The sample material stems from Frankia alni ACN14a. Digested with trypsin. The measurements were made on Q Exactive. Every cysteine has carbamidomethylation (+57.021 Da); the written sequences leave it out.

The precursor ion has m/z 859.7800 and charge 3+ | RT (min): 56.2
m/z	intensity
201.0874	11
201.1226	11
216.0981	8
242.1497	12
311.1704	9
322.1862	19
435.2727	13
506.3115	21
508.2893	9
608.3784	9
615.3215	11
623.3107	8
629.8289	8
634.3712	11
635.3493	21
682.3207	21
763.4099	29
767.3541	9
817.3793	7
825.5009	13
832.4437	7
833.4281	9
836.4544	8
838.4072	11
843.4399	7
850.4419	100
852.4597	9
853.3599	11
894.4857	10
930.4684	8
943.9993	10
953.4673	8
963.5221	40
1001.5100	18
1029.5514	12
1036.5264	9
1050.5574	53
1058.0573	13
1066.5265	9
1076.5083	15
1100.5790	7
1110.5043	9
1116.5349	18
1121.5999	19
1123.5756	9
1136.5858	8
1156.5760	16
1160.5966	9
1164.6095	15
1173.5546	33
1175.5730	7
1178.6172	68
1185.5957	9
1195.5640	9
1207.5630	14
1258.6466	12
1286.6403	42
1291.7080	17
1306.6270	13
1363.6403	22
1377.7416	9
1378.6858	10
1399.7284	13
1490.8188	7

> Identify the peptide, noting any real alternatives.
GLYSGTIHTADGILGASLSQEALFR - 99%

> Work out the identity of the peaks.
201.0874 = int EA, 201.1226 = int SL, 216.0981 = int SQ, 242.1497 = int LGA, 322.1862 = y2, 435.2727 = y3, 506.3115 = y4, 635.3493 = y5, 763.4099 = y6, 832.4437 = y7-18, 833.4281 = y7-17, 850.4419 = y7, 930.4684 = b9, 963.5221 = y8, 1001.5100 = b10, 1036.5264 = b21(2+), 1050.5574 = y9, 1116.5349 = b11, 1121.5999 = y10, 1160.5966 = y11-18, 1173.5546 = b12, 1178.6172 = y11, 1258.6466 = a13, 1286.6403 = b13, 1291.7080 = y12, 1399.7284 = b14

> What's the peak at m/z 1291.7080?
m/z 1291.7080 represents y12, namely the last 12 residues (LGASLSQEALFR), charge 1+.

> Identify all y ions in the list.
y2, y3, y4, y5, y6, y7, y8, y9, y10, y11 and y12.

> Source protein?
Acyl-CoA thioesterase (FRAAL4767, Q0RGH9), residues 239 to 263.